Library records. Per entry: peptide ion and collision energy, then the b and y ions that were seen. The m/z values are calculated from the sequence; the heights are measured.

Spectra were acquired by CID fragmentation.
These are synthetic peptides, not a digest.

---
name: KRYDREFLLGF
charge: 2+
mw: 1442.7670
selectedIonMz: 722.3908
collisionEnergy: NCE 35
masses: [223.108, 285.203, 336.192, 360.201, 424.722, 448.267, 449.276, 498.257, 498.761, 554.799, 563.294, 580.293, 596.344, 611.341, 639.851, 658.343, 848.437, 881.488, 995.506, 996.515, 1159.578]
heights: [4, 8, 6, 6, 11, 3, 4, 11, 3, 29, 96, 10, 6, 47, 46, 46, 6, 100, 3, 10, 35]
ion: ["y2", "b2", "y3", "b5++", "b6++", "b3", "y4", "b7++", "y8++", "b8++", "b4", "y9++", "y5", "b9++", "b10++", "y10++", "b6", "y7", "b7", "y8", "y9"]

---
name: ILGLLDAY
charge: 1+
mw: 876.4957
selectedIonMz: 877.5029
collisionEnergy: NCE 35
masses: [253.118, 284.197, 368.145, 397.281, 481.229, 510.365, 594.313, 625.392, 651.335, 696.429, 764.419]
heights: [1, 6, 2, 14, 8, 16, 14, 23, 23, 100, 12]
ion: ["y2", "b3", "y3", "b4", "y4", "b5", "y5", "b6", "y6", "b7", "y7"]

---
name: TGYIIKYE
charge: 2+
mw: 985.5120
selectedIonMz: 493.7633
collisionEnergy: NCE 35
masses: [148.060, 159.076, 276.655, 311.124, 322.140, 414.729, 420.237, 435.224, 439.219, 443.239, 548.308, 552.303, 665.387, 676.403, 828.450, 839.466, 885.472]
heights: [2, 5, 14, 12, 57, 39, 1, 43, 29, 2, 18, 100, 82, 8, 23, 14, 3]
ion: ["y1", "b2", "y4++", "y2", "b3", "y6++", "b7++", "b4", "y3", "y7++", "b5", "y4", "y5", "b6", "y6", "b7", "y7"]

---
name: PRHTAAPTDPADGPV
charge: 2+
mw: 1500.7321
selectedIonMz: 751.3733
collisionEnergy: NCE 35
masses: [254.161, 272.160, 387.187, 391.220, 492.268, 555.277, 563.305, 615.797, 634.342, 644.307, 670.304, 692.834, 702.847, 832.442, 868.405, 939.442, 947.469, 1010.479, 1115.559, 1230.586, 1248.585, 1287.608]
heights: [1, 4, 2, 1, 1, 64, 7, 36, 31, 9, 3, 9, 7, 2, 21, 7, 100, 2, 3, 13, 2, 5]
ion: ["b2", "y3", "y4", "b3", "b4", "y6", "b5", "b12++", "b6", "b13++", "y7", "b14++", "y14++", "b8", "y9", "y10", "b9", "y11", "b11", "b12", "y13", "b13"]

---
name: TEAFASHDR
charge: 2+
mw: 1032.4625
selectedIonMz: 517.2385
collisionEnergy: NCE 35
masses: [175.119, 231.098, 290.146, 293.141, 302.135, 366.675, 372.669, 402.193, 427.205, 449.203, 466.715, 585.274, 732.342, 744.331, 803.379, 859.358]
heights: [5, 28, 6, 3, 28, 8, 2, 100, 9, 7, 11, 48, 34, 4, 47, 6]
ion: ["y1", "b2", "y2", "y5++", "b3", "y6++", "b7++", "y7++", "y3", "b4", "y8++", "y5", "y6", "b7", "y7", "b8"]

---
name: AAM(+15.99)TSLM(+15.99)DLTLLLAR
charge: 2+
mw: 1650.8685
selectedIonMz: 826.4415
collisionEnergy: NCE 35
masses: [246.156, 290.117, 359.240, 391.165, 457.787, 472.324, 478.197, 531.305, 585.408, 587.847, 591.281, 631.363, 681.887, 686.456, 738.316, 755.404, 790.923, 799.540, 853.343, 914.567, 966.427, 1061.602, 1067.475, 1174.686, 1180.559, 1261.718, 1293.643, 1362.766, 1406.727, 1477.764]
heights: [17, 6, 89, 11, 2, 100, 11, 3, 68, 4, 16, 6, 5, 65, 20, 83, 21, 39, 10, 52, 25, 86, 24, 74, 25, 36, 50, 36, 32, 12]
ion: ["y2", "b3", "y3", "b4", "y8++", "y4", "b5", "y9++", "y5", "y10++", "b6", "y11++", "y12++", "y6", "b7", "y13++", "y14++", "y7", "b8", "y8", "b9", "y9", "b10", "y10", "b11", "y11", "b12", "y12", "b13", "b14"]

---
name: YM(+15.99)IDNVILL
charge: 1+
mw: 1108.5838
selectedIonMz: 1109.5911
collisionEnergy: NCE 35
masses: [424.190, 539.217, 571.381, 653.260, 686.408, 752.328, 799.492, 865.412, 978.496]
heights: [5, 9, 1, 6, 1, 52, 2, 73, 100]
ion: ["b3", "b4", "y5", "b5", "y6", "b6", "y7", "b7", "b8"]

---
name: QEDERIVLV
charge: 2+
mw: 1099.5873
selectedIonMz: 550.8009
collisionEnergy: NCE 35
masses: [231.170, 258.108, 329.643, 330.239, 373.135, 386.185, 422.250, 435.719, 443.323, 486.772, 492.261, 502.178, 599.424, 658.279, 728.466, 771.363, 843.493, 870.432, 972.536, 983.516]
heights: [29, 4, 1, 3, 2, 7, 3, 18, 2, 8, 100, 6, 2, 1, 4, 5, 9, 32, 2, 4]
ion: ["y2", "b2", "b5++", "y3", "b3", "b6++", "y7++", "b7++", "y4", "y8++", "b8++", "b4", "y5", "b5", "y6", "b6", "y7", "b7", "y8", "b8"]

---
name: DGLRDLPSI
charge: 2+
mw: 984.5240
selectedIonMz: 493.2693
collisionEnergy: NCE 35
masses: [219.134, 316.187, 384.206, 427.722, 429.271, 442.241, 557.268, 670.352, 700.399, 854.437]
heights: [3, 75, 31, 34, 3, 3, 4, 100, 1, 17]
ion: ["y2", "y3", "b7++", "b8++", "y4", "b4", "b5", "b6", "y6", "b8"]

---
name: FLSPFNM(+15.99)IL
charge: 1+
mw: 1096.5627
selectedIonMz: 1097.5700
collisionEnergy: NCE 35
masses: [506.264, 592.313, 653.333, 706.356, 750.385, 837.417, 853.391, 966.475]
heights: [14, 2, 2, 14, 100, 55, 13, 46]
ion: ["y4", "b5", "y5", "b6", "y6", "y7", "b7", "b8"]

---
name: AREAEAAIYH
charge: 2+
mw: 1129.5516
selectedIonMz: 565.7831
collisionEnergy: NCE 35
masses: [228.146, 319.140, 350.175, 357.188, 406.717, 428.225, 432.224, 488.248, 503.261, 557.268, 574.298, 628.305, 699.342, 703.341, 774.378, 812.426, 903.421, 975.489]
heights: [3, 40, 2, 1, 2, 2, 8, 2, 3, 19, 3, 5, 23, 1, 1, 86, 3, 100]
ion: ["b2", "y2", "b7++", "b3", "b8++", "b4", "y3", "b9++", "y4", "b5", "y5", "b6", "b7", "y6", "y7", "b8", "y8", "b9"]

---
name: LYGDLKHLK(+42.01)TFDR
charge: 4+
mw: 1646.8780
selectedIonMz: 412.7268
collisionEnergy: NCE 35
masses: [175.119, 277.155, 354.687, 370.882, 400.568, 437.214, 449.203, 457.917, 479.759, 491.929, 512.272, 538.262, 562.287]
heights: [1, 7, 1, 5, 100, 2, 16, 46, 1, 2, 81, 6, 2]
ion: ["y1", "b2", "y5++", "b9+++", "y9+++", "y3", "b4", "y11+++", "y7++", "b12+++", "y12+++", "y4", "b5"]

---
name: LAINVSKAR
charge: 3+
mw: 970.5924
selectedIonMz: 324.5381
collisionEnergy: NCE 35
masses: [175.119, 185.128, 246.156, 337.701, 374.251, 394.243, 429.761]
heights: [1, 12, 3, 3, 1, 100, 61]
ion: ["y1", "b2", "y2", "y6++", "y3", "y7++", "y8++"]